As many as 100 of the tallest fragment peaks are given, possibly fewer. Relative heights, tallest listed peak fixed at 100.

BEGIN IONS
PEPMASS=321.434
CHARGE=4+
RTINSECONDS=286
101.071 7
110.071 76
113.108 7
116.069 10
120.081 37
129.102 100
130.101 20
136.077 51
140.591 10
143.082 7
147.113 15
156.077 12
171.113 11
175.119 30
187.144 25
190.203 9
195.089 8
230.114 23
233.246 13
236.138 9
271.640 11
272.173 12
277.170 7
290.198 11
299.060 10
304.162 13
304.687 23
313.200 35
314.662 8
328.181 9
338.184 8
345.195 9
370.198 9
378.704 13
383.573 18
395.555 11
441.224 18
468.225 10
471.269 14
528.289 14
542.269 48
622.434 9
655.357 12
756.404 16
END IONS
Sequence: VKPTTTLTHER, 0.99
PTMs: none | Intensity explained: 30% | Bond coverage: 6 of 10 | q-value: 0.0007 | Precursor neutral mass: 1281.707 Da | Stretches of unproven order: V1-T5
Identified fragments: {"110.071": "imm H", "542.269": "y4", "175.119": "y1", "441.224": "y3", "756.404": "y6", "378.704": "y6^2", "304.162": "y2", "655.357": "y5", "271.640": "y4^2", "328.181": "y5^2"}

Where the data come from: Peptides were generated by digestion with trypsin.